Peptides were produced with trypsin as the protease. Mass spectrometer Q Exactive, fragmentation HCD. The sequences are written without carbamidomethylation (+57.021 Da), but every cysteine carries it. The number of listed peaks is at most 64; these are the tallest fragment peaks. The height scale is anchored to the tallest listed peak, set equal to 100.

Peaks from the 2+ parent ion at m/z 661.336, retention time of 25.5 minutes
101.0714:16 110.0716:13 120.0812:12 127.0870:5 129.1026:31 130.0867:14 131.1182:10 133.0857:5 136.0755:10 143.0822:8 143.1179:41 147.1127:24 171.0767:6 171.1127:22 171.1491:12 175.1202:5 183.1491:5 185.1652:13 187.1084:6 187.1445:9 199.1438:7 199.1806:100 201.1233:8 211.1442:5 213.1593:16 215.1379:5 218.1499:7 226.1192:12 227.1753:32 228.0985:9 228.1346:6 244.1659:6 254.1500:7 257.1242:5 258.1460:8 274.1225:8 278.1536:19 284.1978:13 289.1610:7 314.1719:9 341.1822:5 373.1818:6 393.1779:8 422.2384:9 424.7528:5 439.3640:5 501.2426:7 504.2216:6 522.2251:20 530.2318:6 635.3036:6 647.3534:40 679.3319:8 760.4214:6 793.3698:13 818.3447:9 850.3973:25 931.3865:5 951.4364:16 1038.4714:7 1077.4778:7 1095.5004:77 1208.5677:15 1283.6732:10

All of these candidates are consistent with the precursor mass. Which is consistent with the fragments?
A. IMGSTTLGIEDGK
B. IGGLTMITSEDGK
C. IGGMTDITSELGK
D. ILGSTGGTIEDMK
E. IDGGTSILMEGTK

Pick D, ILGSTGGTIEDMK.

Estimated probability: 99%
Fragment annotation:
m/z 147.1127: y1
m/z 278.1536: y2
m/z 393.1779: y3
m/z 522.2251: y4
m/z 635.3036: y5
m/z 793.3698: y7
m/z 850.3973: y8
m/z 951.4364: y9
m/z 1038.4714: y10
m/z 1095.5004: y11
m/z 1208.5677: y12
m/z 227.1753: b2
m/z 284.1978: b3
m/z 129.1026: y1-H2O
m/z 130.0867: y1-NH3
m/z 504.2216: y4-H2O
m/z 1077.4778: y11-H2O
m/z 199.1806: a2
m/z 143.1179: internal-LG-CO
m/z 171.1127: internal-LG
m/z 187.1445: internal-TI-CO
m/z 215.1379: internal-TI
m/z 258.1460: internal-LGS